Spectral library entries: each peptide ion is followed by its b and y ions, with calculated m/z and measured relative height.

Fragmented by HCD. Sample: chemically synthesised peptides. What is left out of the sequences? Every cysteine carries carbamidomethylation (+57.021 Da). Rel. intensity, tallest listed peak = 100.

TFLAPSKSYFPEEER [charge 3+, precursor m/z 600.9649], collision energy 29
175.119:6[y1]  249.123:64[b2]  304.162:9[y2]  330.153:22[y5²⁺]  362.207:22[b3]  403.688:3[y6²⁺]
433.204:3[y3]  433.245:4[b4]  562.247:6[y4]  592.783:14[y9²⁺]  636.299:7[y10²⁺]  659.299:58[y5]
684.825:100[y11²⁺]  720.344:50[y12²⁺]  776.886:42[y13²⁺]  806.368:17[y6]  832.456:2[b8]  850.420:2[y14²⁺]
969.431:13[y7]  995.520:5[b9]  1056.463:25[y8]  1142.588:1[b10]  1184.558:3[y9]  1271.590:4[y10]
1368.683:3[b12]

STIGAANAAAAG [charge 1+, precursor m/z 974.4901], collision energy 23
289.151:3[y4]  359.193:2[b4]  360.188:1[y5]  430.230:7[b5]  474.231:24[y6]  501.267:15[b6]
545.268:14[y7]  615.310:22[b7]  616.305:4[y8]  673.326:19[y9]  686.347:88[b8]  757.384:81[b9]
786.410:15[y10]  828.421:100[b10]  899.458:97[b11]

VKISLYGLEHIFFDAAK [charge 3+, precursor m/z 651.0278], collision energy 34
147.113:65[y1]  218.150:43[y2]  228.171:98[b2]  271.189:6[b5²⁺]  289.187:66[y3]  341.255:49[b3]
404.214:27[y4]  428.287:5[b4]  474.751:25[y8²⁺]  539.272:6[y9²⁺]  541.371:4[b5]  551.282:39[y5]
570.824:9[b10²⁺]  595.814:5[y10²⁺]  624.325:42[y11²⁺]  698.351:100[y6]  704.434:4[b6]  705.856:85[y12²⁺]
761.456:3[b7]  762.398:29[y13²⁺]  805.914:94[y14²⁺]  811.435:54[y7]  831.948:4[b14²⁺]  862.456:67[y15²⁺]
867.467:2[b15²⁺]  874.540:3[b8]  926.504:6[y16²⁺]  948.494:50[y8]  1003.582:7[b9]  1077.536:37[y9]
1140.641:3[b10]  1190.620:10[y10]  1247.642:46[y11]  1410.705:21[y12]

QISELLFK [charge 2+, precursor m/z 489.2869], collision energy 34
147.113:53[y1]  242.150:5[b2]  294.181:100[y2]  368.716:2[y6²⁺]  407.265:37[y3]  458.225:1[b4]
520.349:48[y4]  649.392:18[y5]  736.424:98[y6]  831.461:1[b7]  849.508:6[y7]

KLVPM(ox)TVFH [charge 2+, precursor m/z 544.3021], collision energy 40
156.077:100[y1]  242.186:14[b2]  303.145:50[y2]  341.255:26[b3]  374.178:13[y6²⁺]  402.214:9[y3]
503.261:11[y4]  650.297:4[y5]  686.391:3[b6]  747.349:28[y6]  785.459:2[b7]  846.418:4[y7]
959.502:1[y8]

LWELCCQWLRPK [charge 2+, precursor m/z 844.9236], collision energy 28
244.166:78[y2]  300.171:100[b2]  400.267:78[y3]  429.213:89[b3]  513.351:33[y4]  542.297:11[b4]
574.279:22[y8²⁺]  630.821:44[y9²⁺]  695.342:89[y10²⁺]  699.430:44[y5]  723.344:22[b10²⁺]  788.382:89[y11²⁺]
827.489:22[y6]  987.519:44[y7]  1147.550:100[y8]  1176.496:11[b8]  1260.634:67[y9]  1389.677:78[y10]
1445.682:56[b10]

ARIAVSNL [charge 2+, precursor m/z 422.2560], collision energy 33
132.102:32[y1]  228.146:14[b2]  246.145:8[y2]  299.687:3[b6²⁺]  333.177:2[y3]  341.230:11[b3]
412.267:100[b4]  511.335:100[b5]  598.367:42[b6]  616.366:12[y6]  712.410:68[b7]

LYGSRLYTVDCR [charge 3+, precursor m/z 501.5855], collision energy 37
175.119:9[y1]  277.155:3[b2]  335.150:100[y2]  450.177:4[y3]  577.309:4[b5]  585.290:1[y9²⁺]
613.801:37[y10²⁺]  650.293:8[y5]  695.333:24[y11²⁺]  813.356:8[y6]  926.440:6[y7]

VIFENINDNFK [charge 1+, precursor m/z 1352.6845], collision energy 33
213.160:25[b2]  294.181:17[y2]  360.228:21[b3]  408.224:45[y3]  489.271:28[b4]  523.251:49[y4]
603.314:52[b5]  637.294:100[y5]  716.398:37[b6]  750.378:46[y6]  864.421:39[y7]  945.468:13[b8]
993.464:15[y8]  1140.532:37[y9]  1206.579:13[b10]

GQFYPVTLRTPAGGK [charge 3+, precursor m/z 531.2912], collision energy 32
147.113:2[y1]  186.087:22[b2]  204.134:2[y2]  261.156:2[y3]  333.156:5[b3]  429.246:2[y5]
450.767:3[y9²⁺]  500.301:4[y10²⁺]  530.293:2[y6]  531.790:1[b9²⁺]  548.827:100[y11²⁺]  630.359:27[y12²⁺]
686.394:2[y7]  703.893:16[y13²⁺]  799.478:2[y8]  900.526:12[y9]  999.595:5[y10]  1096.647:13[y11]

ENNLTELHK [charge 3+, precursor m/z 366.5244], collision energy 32
142.589:3[y2²⁺]  147.113:41[y1]  199.132:7[y3²⁺]  244.093:20[b2]  263.653:3[y4²⁺]  284.172:100[y2]
314.177:26[y5²⁺]  358.136:15[b3]  370.719:7[y6²⁺]  397.256:59[y3]  471.220:2[b4]  526.298:58[y4]
627.346:67[y5]  740.430:9[y6]  854.473:2[y7]

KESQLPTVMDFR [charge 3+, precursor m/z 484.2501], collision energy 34
175.119:22[y1]  237.121:2[b4²⁺]  258.145:6[b2]  284.631:2[y4²⁺]  322.187:100[y2]  342.190:2[b6²⁺]
345.177:2[b3]  392.714:1[b7²⁺]  433.215:10[y7²⁺]  437.214:23[y3]  473.235:24[b4]  568.255:39[y4]
586.320:33[b5]  667.323:25[y5]  768.371:21[y6]  784.420:8[b7]  865.424:17[y7]  883.488:2[b8]